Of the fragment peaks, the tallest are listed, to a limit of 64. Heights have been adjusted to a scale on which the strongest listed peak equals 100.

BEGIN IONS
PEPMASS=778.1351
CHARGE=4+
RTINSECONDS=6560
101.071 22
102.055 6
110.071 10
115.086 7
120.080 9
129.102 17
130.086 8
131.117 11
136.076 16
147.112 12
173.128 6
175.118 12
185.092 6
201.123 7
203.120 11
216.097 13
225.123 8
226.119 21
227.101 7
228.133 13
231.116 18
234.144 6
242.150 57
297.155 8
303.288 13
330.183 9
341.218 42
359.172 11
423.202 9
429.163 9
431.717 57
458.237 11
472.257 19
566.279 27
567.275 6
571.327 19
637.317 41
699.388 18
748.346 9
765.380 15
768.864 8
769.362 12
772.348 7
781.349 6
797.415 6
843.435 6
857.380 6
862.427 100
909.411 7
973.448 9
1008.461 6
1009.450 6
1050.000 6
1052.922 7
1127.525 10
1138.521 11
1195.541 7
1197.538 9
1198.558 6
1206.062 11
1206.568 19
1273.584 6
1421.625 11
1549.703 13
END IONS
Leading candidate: IQVMVQPSEDIVRPEN(+0.98)GPEQPQAGSSTSK
Reliability: fairly confident
Chemical formula: C130H213N37O49S | Calculated monoisotopic mass: 3108.5034 Da | Matched intensity: 75% | Protein: Sodium- and chloride-dependent GABA transporter 1 (SLC6A1, P30531) | Location: 567-595 | Order not fixed by the main ion series: I1-Q2, P7-D10, I11-N16, G17-Q20, G24-T27
Annotation: 147.112 y1 | 234.144 y2 | 566.279 y6 | 637.317 y7 | 765.380 y8 | 862.427 y9 | 431.717 y9++ | 1273.584 y13 | 1206.062 y23++ | 242.150 b2 | 341.218 b3 | 472.257 b4 | 571.327 b5 | 699.388 b6 | 1127.525 b10 | 129.102 y1-H2O | 130.086 y1-NH3 | 748.346 y8-NH3 | 423.202 y9-NH3++ | 973.448 y10-NH3 | 1198.558 y12-H2O | 1197.538 y23-NH3++ | 225.123 b2-NH3 | 185.092 int. PS | 203.120 int. VM-CO | 216.097 int. AGS | 226.119 int. QP | 227.101 int. PE | 228.133 int. QV | 231.116 int. VM | 297.155 int. PQA | 330.183 int. VMV | 359.172 int. QVM | 429.163 int. PSED | 101.071 imm(Q) | 102.055 imm(E) | 1206.568 y23++ 13C

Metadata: Source organism: Homo sapiens. Experimental condition: material: brain tissue; clinical group: idiopathic Parkinson's disease. enzyme=trypsin. For these measurements the instrument was Q Exactive HF and fragmentation was done by HCD.